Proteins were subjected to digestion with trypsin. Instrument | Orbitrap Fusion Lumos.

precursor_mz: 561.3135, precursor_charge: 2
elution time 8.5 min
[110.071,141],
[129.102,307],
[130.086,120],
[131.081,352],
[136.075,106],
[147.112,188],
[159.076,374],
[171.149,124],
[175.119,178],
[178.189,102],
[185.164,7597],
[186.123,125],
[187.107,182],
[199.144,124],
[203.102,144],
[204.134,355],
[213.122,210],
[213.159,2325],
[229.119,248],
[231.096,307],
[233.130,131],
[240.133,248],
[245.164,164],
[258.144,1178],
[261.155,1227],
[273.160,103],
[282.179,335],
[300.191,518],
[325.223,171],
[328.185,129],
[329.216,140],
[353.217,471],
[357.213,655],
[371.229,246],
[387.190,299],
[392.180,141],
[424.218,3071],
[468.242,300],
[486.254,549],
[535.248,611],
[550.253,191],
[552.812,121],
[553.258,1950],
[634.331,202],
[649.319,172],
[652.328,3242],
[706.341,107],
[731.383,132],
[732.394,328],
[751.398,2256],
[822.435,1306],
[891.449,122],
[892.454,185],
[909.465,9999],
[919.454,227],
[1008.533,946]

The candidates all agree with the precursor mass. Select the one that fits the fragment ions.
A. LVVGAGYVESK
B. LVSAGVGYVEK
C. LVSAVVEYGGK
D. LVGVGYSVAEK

C - LVSAVVEYGGK.

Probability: 0.99
Assigned peaks:
129.102: y1-H2O
130.086: y1-NH3
131.081: int. SA-CO
136.075: imm. Y
147.112: y1
159.076: int. SA
171.149: int. VV-CO
185.164: a2
186.123: y2-H2O
187.107: y2-NH3
199.144: int. VV
204.134: y2
213.159: b2
229.119: int. VE
240.133: int. VSA-H2O
258.144: int. VSA
261.155: y3
282.179: b3-H2O
300.191: b3
328.185: int. VVE
353.217: b4-H2O
357.213: int. VSAV
371.229: b4
392.180: int. VEY
424.218: y4
535.248: y5-H2O
553.258: y5
652.328: y6
751.398: y7
822.435: y8
891.449: y9-H2O
909.465: y9
1008.533: y10